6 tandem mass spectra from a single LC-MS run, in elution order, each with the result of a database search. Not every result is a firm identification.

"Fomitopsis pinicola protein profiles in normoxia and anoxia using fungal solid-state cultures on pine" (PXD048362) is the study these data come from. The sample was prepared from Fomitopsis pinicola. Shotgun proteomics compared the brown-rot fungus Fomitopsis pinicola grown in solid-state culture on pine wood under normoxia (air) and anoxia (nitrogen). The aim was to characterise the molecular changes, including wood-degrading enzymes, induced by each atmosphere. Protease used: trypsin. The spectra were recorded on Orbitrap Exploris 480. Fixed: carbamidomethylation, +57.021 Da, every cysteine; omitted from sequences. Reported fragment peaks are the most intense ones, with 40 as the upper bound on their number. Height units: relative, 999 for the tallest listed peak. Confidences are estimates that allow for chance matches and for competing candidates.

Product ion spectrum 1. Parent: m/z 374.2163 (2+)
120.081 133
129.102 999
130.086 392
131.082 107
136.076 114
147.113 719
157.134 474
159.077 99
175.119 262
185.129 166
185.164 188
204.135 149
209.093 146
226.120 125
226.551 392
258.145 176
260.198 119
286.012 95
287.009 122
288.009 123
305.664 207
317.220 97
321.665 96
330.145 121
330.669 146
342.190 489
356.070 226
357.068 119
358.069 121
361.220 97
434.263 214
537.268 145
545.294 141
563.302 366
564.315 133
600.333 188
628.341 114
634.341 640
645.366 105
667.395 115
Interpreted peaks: 147.11: y1, 260.20: y2, 434.26: y4, 563.30: y5, 634.34: y6, 185.13: b2, 129.10: y1-18, 130.09: y1-17, 545.29: y5-18, 157.13: a2
Hits:
* LAESSIK: highly likely, 90%
Chemical formula: C32H58N8O12
Share of listed intensity explained: 47%
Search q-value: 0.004
Neutral mass: 746.418 Da

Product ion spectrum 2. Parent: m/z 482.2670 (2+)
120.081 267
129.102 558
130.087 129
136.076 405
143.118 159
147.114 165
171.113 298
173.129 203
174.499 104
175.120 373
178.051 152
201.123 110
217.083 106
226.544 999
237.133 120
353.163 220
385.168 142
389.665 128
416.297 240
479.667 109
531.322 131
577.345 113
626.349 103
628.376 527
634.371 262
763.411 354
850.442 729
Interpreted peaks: 175.12: y1, 577.35: y5, 634.37: y6, 763.41: y7, 850.44: y8, 201.12: b2, 173.13: a2, 120.08: immonium F
Hits:
* ISEGAAFIR: highly likely, 95%
Chemical formula: C43H70N12O13
Share of listed intensity explained: 33%
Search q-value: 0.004
Neutral mass: 962.519 Da

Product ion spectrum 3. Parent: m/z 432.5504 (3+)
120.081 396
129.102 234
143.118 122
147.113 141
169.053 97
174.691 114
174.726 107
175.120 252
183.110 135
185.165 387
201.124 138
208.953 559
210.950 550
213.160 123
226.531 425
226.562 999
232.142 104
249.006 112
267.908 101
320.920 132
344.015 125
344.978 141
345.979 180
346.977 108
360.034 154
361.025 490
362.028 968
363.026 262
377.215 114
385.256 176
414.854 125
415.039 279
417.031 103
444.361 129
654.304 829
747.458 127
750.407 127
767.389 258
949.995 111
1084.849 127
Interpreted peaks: none
Hits: no confident match
Neutral mass: 1294.629 Da

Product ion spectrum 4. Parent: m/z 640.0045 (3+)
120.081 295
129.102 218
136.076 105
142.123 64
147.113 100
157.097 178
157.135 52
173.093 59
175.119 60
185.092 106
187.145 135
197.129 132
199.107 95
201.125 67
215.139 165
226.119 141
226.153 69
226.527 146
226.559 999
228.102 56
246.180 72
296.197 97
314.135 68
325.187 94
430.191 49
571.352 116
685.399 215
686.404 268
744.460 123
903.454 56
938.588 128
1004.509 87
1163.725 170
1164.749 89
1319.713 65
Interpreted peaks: 147.11: y1, 246.18: y2, 571.35: y5, 1319.71: y11, 185.09: b2, 314.14: b3, 129.10: y1-18, 157.10: a2, 120.08: immonium F, 136.08: immonium Y
Hits:
* SPELTATFYSHLPVEVK: highly likely, 85%
Chemical formula: C89H136N20O27
Share of listed intensity explained: 27%
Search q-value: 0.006
Neutral mass: 1916.992 Da

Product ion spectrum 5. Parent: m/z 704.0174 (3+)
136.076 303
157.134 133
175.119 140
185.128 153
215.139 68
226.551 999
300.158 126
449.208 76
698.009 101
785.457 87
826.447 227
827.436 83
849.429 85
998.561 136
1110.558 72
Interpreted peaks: none
Hits: none found
Neutral mass: 2109.030 Da

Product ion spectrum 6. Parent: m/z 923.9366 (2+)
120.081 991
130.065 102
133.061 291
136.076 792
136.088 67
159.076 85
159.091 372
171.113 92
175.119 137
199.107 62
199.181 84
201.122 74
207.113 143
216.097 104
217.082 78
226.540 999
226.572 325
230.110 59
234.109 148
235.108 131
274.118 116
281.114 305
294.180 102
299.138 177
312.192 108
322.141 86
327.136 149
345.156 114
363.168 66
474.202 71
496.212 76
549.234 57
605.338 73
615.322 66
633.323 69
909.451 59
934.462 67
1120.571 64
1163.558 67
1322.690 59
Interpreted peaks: none
Hits: no reliable match
Neutral mass: 1845.859 Da